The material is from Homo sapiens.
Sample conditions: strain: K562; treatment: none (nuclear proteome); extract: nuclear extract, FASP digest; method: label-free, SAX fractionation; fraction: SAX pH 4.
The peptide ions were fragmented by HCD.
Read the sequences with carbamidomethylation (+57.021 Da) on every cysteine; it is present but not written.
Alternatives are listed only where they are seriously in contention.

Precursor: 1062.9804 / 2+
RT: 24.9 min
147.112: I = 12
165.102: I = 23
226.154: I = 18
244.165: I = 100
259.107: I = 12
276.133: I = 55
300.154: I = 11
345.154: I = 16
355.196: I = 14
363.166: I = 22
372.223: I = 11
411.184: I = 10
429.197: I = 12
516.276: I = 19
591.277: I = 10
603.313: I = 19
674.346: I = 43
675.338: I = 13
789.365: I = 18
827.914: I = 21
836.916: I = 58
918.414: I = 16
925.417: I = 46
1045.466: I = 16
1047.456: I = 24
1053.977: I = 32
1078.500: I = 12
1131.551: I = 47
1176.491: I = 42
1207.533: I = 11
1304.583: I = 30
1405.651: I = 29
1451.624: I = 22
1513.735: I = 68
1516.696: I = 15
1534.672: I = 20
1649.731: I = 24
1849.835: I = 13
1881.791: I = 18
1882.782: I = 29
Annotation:
ion	m/z
y1 +K	147.112
y2 +P	244.165
y3 +Q	372.223
y5 +GS	516.276
y6 +S	603.313
y7 +A	674.346
y8 +D	789.365
y9 +E	918.414
y10 +E	1047.456
y11 +E	1176.491
y12 +K	1304.583
y13 +T	1405.651
y14 +E	1534.672
y17 +SLD	1849.835
y17++	925.417
b2 +FQ	276.133
b3 +S	363.166
b5 +LD	591.277
b9	1078.500
b10 +E	1207.533
b12 +ED	1451.624
b17	1881.791
y2-H2O	226.154
y3-NH3	355.196
b2-NH3	259.107
b3-H2O	345.154
prec-H2O++	1053.977
b17 iso1	1882.782
Potential peptides: {"FQSLDETKEEEDASGSQPK": 0.99}
Modifications: none | Molecular formula: C88H137N23O38 | Calculated monoisotopic mass: 2123.9495 Da | Mass error: -1.5 ppm | From protein: Origin recognition complex subunit 3 (ORC3, Q9UBD5) | Residues: 501-519 | Organism: Homo sapiens | Neutral mass: 2123.946 Da | Order not fixed by the main ion series: F1-Q2, L4-D5, G15-S16